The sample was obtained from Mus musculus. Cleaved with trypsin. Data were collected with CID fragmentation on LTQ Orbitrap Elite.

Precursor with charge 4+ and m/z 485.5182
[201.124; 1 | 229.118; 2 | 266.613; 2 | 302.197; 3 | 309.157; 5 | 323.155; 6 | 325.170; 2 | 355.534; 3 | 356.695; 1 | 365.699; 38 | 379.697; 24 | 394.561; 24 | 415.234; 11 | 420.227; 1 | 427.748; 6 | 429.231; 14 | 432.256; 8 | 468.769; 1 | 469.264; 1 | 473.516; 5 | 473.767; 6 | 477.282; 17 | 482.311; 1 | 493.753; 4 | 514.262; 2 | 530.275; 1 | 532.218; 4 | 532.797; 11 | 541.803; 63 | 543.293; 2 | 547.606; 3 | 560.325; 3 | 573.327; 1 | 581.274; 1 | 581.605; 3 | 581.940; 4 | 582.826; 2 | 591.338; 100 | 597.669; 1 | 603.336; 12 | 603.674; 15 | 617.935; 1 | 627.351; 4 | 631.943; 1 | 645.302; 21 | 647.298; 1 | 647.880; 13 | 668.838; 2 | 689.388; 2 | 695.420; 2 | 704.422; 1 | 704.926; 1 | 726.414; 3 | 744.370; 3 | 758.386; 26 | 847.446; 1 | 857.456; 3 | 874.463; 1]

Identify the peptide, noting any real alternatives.
MERDILVEVNHPFIVK
Reliability: confident

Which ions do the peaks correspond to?
201.124 is internal DI-CO | 229.118 is internal DI | 266.613 is b4++ | 302.197 is y5++ | 323.155 is b5++ | 379.697 is b6++ | 394.561 is y10+++ | 420.227 is b7-H2O++ | 427.748 is y7++ | 429.231 is b7++ | 432.256 is y11+++ | 468.769 is y8-NH3++ | 477.282 is y8++ | 493.753 is b8++ | 514.262 is internal ERDI | 532.218 is b4 | 532.797 is y9-H2O++ | 541.803 is y9++ | 560.325 is y14+++ | 582.826 is y10-NH3++ | 591.338 is y10++ | 603.336 is y15+++ | 603.674 is y15+++ M+1 | 645.302 is b5 | 647.880 is y11++ | 668.838 is b11++ | 695.420 is y12-H2O++ | 704.422 is y12++ | 704.926 is y12++ M+1 | 758.386 is b6 | 847.446 is b14++ | 857.456 is b7

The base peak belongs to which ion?
The identity of the m/z 591.338 peak is y10++: the last 10 residues (VEVNHPFIVK), charge 2+.

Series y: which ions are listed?
y5, y7, y8, y9, y10, y11, y12, y14 and y15.

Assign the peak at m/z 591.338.
The signal at m/z 591.338 corresponds to y10++, namely the last 10 residues (VEVNHPFIVK), charge 2+.

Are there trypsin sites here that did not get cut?
No cut occurred after R3, so the count is 1.